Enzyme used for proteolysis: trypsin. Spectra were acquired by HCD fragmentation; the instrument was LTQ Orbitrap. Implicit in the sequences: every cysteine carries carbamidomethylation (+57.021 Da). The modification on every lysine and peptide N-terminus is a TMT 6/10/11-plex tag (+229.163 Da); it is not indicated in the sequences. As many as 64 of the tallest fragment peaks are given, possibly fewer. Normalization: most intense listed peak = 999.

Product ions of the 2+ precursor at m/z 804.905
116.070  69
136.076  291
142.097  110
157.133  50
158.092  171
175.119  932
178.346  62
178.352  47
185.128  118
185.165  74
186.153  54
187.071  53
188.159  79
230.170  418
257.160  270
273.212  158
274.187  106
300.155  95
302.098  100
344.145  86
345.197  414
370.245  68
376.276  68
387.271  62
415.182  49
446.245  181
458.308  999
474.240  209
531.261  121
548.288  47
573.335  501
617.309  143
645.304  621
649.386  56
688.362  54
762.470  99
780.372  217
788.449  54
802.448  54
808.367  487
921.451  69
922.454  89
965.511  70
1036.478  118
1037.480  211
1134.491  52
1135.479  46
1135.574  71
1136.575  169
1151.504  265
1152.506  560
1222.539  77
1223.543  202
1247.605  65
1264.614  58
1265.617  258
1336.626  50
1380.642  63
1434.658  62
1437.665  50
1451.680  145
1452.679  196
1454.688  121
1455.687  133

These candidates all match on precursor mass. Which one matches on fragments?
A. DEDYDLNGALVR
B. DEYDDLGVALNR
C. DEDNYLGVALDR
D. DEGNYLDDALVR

D; DEGNYLDDALVR. Ion matches (b and y): 10 for A, 6 for B, 7 for C and 17 for D.

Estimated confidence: 99%
What each peak is: Imm-Y 136.076, int. AL-CO 157.133, y1-NH3 158.092, y1 175.119, int. AL 185.128, int. EG 187.071, tag ion 230.170, y2-NH3 257.160, y2 274.187, int. DAL 300.155, int. DDA 302.098, int. LDD 344.145, b1 345.197, y3-NH3 370.245, y3 387.271, int. LDDA 415.182, a2 446.245, y4 458.308, b2 474.240, b3 531.261, y5 573.335, a4 617.309, b4 645.304, y6 688.362, a5 780.372, b5 808.367, b6 921.451, b7 1036.478, y10 1135.574, b8 1151.504, b9 1222.539, y11 1264.614